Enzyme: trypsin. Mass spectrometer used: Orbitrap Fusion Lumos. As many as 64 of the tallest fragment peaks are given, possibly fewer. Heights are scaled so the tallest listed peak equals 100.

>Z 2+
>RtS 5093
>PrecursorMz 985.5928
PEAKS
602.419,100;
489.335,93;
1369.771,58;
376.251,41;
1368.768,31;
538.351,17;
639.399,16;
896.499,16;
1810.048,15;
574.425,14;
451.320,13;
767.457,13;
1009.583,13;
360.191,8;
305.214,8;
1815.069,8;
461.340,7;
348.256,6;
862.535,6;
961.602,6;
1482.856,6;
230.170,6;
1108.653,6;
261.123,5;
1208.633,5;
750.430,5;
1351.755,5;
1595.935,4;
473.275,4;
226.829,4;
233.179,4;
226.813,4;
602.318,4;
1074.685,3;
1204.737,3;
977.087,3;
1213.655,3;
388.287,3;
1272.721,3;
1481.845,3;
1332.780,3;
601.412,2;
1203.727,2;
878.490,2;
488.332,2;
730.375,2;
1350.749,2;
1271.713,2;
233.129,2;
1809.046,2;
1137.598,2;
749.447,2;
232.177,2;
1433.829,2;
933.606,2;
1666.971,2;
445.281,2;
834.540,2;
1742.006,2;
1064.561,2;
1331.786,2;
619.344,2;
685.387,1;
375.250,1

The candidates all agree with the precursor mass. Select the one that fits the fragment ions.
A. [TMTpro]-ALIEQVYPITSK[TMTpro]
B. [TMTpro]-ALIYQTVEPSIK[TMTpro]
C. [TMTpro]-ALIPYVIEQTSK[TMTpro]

It is C, [TMTpro]-ALIPYVIEQTSK[TMTpro]. Matching the b and y ions to the spectrum gives 9 for A, 6 for B and 18 for C.

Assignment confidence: 0.99
Peaks accounted for: 602.42 = b3; 489.34 = b2; 376.25 = b1; 1368.77 = y9; 538.35 = y2; 639.40 = y3; 896.50 = y5; 574.43 = a3; 451.32 = y1; 767.46 = y4; 1009.58 = y6; 360.19 = int(PYV); 305.21 = cleaved tag; 461.34 = a2; 348.26 = a1; 862.54 = b5; 961.60 = b6; 1108.65 = y7; 261.12 = int(PY); 750.43 = y4-NH3; 473.28 = int(IPYV); 602.32 = int(PYVIE); 1074.69 = b7; 1204.74 = b8 isotope; 977.09 = p-NH3(2+); 1272.72 = y8 isotope; 1481.85 = y10; 1332.78 = b9 isotope; 1203.73 = b8; 878.49 = y5-H2O; 730.38 = int(PYVIEQ); 1350.75 = y9-H2O; 1271.71 = y8; 233.13 = int(PY-CO); 749.45 = y4-H2O; 933.61 = a6; 834.54 = a5; 1331.79 = b9